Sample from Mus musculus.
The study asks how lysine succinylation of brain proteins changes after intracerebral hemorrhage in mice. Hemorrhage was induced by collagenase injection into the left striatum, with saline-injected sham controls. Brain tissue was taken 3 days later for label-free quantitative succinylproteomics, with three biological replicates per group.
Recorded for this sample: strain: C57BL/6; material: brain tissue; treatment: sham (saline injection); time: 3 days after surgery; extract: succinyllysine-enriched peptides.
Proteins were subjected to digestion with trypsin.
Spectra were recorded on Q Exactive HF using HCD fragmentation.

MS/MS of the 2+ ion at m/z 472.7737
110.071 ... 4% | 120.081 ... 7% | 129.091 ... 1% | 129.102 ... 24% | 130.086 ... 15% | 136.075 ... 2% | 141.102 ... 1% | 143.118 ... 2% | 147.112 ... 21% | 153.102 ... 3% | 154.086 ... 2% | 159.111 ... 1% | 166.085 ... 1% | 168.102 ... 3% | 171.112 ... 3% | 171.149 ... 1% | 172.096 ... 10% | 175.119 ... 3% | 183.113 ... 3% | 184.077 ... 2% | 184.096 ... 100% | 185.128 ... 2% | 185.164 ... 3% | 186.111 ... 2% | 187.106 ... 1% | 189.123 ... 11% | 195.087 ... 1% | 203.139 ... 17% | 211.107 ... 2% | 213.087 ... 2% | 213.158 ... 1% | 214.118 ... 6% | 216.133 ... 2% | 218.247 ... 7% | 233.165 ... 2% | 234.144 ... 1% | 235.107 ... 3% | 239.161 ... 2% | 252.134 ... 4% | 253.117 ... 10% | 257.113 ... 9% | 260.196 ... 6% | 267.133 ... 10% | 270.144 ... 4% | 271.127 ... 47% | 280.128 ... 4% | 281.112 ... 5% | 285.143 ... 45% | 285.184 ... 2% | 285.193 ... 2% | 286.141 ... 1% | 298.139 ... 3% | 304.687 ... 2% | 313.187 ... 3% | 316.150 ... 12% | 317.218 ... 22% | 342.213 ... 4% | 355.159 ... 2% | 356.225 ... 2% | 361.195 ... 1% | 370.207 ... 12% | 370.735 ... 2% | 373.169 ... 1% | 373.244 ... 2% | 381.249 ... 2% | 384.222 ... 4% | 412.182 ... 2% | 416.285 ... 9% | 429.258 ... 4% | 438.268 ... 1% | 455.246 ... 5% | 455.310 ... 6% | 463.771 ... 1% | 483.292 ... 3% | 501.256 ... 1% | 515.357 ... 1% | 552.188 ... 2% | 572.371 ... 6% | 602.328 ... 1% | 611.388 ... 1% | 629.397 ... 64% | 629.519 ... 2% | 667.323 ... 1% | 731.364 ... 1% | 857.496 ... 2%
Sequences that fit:
1) SK[Succinyl]GGVVGIK (very strong, 99%)
Modified residues: succinylation on K2
Bond coverage: 8 of 8
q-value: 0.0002
Neutral mass: 943.533 Da
Order not shown by the fragments: none
Fragment assignments: 129.102 -> y1-H2O, 130.086 -> y1-NH3, 147.112 -> y1, 214.118 -> GGV internal, 260.196 -> y2, 298.139 -> b2-H2O, 313.187 -> GGVV internal, 316.150 -> b2, 317.218 -> y3, 355.159 -> b3-H2O, 373.169 -> b3, 412.182 -> b4-H2O, 416.285 -> y4, 429.258 -> y8^2+, 463.771 -> parent-H2O^2+, 515.357 -> y5, 572.371 -> y6, 629.397 -> y7, 857.496 -> y8